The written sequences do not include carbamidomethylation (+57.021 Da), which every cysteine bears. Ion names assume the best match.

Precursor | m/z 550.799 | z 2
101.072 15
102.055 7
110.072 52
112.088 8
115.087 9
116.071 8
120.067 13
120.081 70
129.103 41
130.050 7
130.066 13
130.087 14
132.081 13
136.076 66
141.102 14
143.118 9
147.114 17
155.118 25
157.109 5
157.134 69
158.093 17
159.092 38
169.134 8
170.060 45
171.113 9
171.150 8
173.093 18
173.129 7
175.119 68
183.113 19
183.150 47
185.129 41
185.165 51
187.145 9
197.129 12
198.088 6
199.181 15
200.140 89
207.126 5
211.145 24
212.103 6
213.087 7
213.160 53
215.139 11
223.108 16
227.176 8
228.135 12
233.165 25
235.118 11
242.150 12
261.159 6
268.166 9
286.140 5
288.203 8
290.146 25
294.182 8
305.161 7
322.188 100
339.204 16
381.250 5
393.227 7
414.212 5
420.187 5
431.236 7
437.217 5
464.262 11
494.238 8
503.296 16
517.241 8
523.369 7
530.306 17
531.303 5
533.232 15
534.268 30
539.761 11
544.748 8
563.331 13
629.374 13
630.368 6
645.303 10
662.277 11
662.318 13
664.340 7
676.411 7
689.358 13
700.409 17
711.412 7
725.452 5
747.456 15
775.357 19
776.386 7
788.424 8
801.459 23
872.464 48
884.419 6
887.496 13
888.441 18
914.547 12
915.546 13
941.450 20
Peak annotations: 175.119: y1, 290.146: y2, 533.232: y5, 662.277: y6, 775.357: y7, 888.441: y8, 213.160: b2, 157.109: y1-H2O, 158.093: y1-NH3, 185.165: a2, 102.055: Imm-E, 112.088: Imm-R-NH3
Plausible peptides:
1) VLLLEAGDDR | 0.90
2) NIPIQPDFR as its M+1 isotope | 0.05
Different peptides fit this precursor.
Modifications: none
Calculated mass: 1099.5873 Da
Explained intensity: 16%
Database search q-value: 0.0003
From protein: Aryl-alcohol dehydrogenase (NCU09798, Q7S5S3)
Location: 41-50
Species: Neurospora crassa
Stretches of unproven order: V1-L2, A6-D8

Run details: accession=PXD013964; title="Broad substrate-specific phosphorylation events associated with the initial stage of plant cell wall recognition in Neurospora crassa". Species sampled: Neurospora crassa. Experimental condition: strain: FGSC 2489; genotype: wild type; medium: Vogel's salts, pre-grown on 2% sucrose; treatment: cellobiose; dose: 0.5%; time: 2 minute. Protein digestion was performed with trypsin. Source instrument: Q Exactive.